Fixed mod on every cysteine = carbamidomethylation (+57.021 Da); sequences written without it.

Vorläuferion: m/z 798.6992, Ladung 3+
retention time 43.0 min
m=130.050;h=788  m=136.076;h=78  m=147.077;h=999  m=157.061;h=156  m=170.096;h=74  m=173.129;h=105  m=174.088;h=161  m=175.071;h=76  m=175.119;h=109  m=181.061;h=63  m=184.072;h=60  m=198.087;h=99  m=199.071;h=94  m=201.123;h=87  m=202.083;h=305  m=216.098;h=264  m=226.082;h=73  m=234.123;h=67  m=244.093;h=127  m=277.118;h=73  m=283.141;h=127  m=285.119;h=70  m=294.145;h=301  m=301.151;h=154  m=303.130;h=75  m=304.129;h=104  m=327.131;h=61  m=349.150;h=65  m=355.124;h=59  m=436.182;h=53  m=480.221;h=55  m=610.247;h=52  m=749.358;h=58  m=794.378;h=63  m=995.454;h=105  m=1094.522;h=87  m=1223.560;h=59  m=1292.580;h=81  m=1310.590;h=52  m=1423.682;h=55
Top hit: NSVNELSHNVESISQSSSSNFQ (probable, 90%)
PTMs: none; Bond coverage: 9 of 21; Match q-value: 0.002; Protein: Fibrinogen beta chain (FGB, F6PH38); Location: 129-150; Observed mass: 2393.076 Da; Termini: one end was not made by the enzyme; Residues the ladder does not order: N1-S2, N4-N9, S14-N20
Fragment assignments: 147.077: y1, 294.145: y2, 202.083: b2, 301.151: b3, 995.454: b9, 1094.522: b10, 1223.560: b11, 1310.590: b12, 1423.682: b13, 130.050: y1-NH3, 277.118: y2-NH3, 184.072: b2-H2O, 283.141: b3-H2O, 1292.580: b12-H2O, 174.088: a2, 157.061: internal-SS-H2O, 173.129: internal-LS-CO, 175.071: internal-SS, 198.087: internal-SQ-H2O, 201.123: internal-LS, 216.098: internal-SQ, 226.082: internal-NE-H2O, 244.093: internal-NE, 285.119: internal-SQS-H2O, 303.130: internal-SQS, 349.150: internal-SNF, 436.182: internal-SSNF, 480.221: internal-HNVE

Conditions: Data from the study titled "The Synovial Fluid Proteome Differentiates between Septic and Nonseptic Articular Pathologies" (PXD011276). Organism(s): Equus caballus. Recorded for this sample: material: synovial fluid; health: osteoarthritis; extract: ProteoMiner low-abundance protein enrichment, on-bead tryptic digest. The enzyme used for digestion was trypsin. The peptides were measured on Q Exactive.